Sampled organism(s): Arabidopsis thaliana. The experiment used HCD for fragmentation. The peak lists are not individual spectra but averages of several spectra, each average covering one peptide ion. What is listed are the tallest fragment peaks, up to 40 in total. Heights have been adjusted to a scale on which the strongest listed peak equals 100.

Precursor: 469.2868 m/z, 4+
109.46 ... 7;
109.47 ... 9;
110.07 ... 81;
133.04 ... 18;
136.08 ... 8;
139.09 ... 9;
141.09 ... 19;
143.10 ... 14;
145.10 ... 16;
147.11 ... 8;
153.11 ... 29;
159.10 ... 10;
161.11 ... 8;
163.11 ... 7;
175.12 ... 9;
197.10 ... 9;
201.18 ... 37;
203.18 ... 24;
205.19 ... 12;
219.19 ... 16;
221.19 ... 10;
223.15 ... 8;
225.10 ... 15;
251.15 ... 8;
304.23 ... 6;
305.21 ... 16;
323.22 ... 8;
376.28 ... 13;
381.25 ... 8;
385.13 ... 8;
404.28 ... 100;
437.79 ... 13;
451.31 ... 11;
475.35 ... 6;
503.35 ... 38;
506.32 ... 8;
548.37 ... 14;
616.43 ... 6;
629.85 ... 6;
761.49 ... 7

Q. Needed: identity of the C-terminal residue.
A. It is lysine (K).

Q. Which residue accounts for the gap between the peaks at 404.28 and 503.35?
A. The interval measures 99.07 and matches valine (V), residue mass 99.07.

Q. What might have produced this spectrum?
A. [iTRAQ8plex]-VVLC[Carbamidomethyl]SHLGRPK[iTRAQ8plex]
Confidence: high

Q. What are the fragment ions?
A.
b1	404.28
imm(H)	110.07
b2	503.35
imm(C(cam))	133.04
cleaved tag	305.21
SH internal	225.10
y2	548.37
a1	376.28
y5²⁺	437.79
y1	451.31
SH-CO internal	197.10
HL-CO internal	223.15
C[Carbamidomethyl]SH internal	385.13
y4²⁺	381.25
y6²⁺	506.32
HL internal	251.15
y4	761.49
b3	616.43
a2	475.35
y8²⁺	629.85

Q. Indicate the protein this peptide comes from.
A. Phosphoglycerate kinase 3, cytosolic (PGK3, Q9SAJ4), residues 59 to 69.

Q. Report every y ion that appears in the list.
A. y1, y2, y4, y5, y6 and y8.